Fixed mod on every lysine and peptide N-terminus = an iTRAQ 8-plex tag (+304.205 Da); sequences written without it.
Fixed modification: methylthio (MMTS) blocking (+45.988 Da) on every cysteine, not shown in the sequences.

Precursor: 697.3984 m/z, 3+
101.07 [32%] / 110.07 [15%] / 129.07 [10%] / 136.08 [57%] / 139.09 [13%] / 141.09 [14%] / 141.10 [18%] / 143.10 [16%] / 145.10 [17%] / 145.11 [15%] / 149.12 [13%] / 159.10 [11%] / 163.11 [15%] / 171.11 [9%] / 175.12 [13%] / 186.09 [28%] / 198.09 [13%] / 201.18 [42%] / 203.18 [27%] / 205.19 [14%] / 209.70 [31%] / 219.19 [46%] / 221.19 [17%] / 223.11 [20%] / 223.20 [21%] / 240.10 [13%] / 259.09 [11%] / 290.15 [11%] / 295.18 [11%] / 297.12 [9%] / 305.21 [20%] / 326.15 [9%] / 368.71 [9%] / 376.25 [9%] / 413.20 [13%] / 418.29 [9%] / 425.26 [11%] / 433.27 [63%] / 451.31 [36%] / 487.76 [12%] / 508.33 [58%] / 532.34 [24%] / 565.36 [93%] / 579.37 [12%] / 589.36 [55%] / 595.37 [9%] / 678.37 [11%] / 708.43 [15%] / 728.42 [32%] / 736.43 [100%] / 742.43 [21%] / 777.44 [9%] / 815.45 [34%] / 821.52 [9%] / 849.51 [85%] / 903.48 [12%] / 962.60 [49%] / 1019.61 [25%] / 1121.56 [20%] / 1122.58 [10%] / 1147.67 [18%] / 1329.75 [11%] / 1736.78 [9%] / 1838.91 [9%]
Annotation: b4 at 736.43, y3 at 565.36, b5 at 849.51, b1 at 433.27, y2 at 508.33, imm. Y at 136.08, b3 at 589.36, b6 at 962.60, y1 at 451.31, y5 at 815.45, imm. Q at 101.07, y4 at 728.42, GQ internal at 186.09, b7 at 1019.61, b2 at 532.34, cleaved tag at 305.21, b8 at 1147.67, a4 at 708.43, LG internal at 171.11, a5 at 821.52
Best match: QVGFLLGQQSYGGK
Confidence: 99%
Elemental formula: C81[13C]14H152N24[15N]2O26
Precursor error: -2.3 ppm
Share of listed intensity explained: 56%
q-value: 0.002
Cleavage: one end was not made by the enzyme
Order not fixed by the main ion series: none

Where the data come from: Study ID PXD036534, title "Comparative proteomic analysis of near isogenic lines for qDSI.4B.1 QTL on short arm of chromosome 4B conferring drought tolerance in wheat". The origin of the sample is Triticum aestivum. Flag leaf protein extracted in SDS buffer, chloroform/methanol precipitated, trypsin digested, reduced/alkylated (TCEP/MMTS), iTRAQ 8-plex labelled and pooled; high-pH C18 fractionation into 12 fractions; nanoLC C18 on Q Exactive HF, data-dependent MS/MS. The digest was prepared with trypsin. Instrument of acquisition: Q Exactive HF.